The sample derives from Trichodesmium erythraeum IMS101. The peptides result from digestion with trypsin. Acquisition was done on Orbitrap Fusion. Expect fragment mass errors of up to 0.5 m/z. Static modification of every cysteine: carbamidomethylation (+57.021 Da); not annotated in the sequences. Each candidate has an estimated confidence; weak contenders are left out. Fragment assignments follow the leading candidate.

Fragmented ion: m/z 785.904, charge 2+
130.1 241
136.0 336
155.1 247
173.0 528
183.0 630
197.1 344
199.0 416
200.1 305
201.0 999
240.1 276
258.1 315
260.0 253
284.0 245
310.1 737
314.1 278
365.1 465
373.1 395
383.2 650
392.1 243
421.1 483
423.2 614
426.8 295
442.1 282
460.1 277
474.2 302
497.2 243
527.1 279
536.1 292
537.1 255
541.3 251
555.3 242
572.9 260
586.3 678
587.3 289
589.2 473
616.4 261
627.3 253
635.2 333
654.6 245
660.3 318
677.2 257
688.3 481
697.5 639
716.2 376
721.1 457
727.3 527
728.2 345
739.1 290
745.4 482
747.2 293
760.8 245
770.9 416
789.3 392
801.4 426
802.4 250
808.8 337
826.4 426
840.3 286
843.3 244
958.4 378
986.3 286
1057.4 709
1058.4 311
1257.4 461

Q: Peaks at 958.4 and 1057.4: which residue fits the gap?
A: The interval measures 99.0 and matches valine (V), residue mass 99.1.

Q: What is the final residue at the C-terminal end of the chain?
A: K (lysine).

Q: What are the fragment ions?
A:
| m/z | ion |
|---|---|
| 310.1 | y2 +YK |
| 423.2 | y3 +I |
| 586.3 | y4 +Y |
| 843.3 | y6 +QE |
| 958.4 | y7 +D |
| 1057.4 | y8 +V |
| 1257.4 | y10 +SI |
| 201.0 | b2 +EA |
| 314.1 | b3 +L |
| 183.0 | b2-H2O |
| 383.2 | b4-H2O |
| 497.2 | b5-NH3 |
| 173.0 | a2 |
| 136.0 | immonium Y |
| 587.3 | y4 isotope |
| 1058.4 | y8 isotope |

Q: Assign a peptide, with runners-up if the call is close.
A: EALSIVDQEYIYK
How sure: secure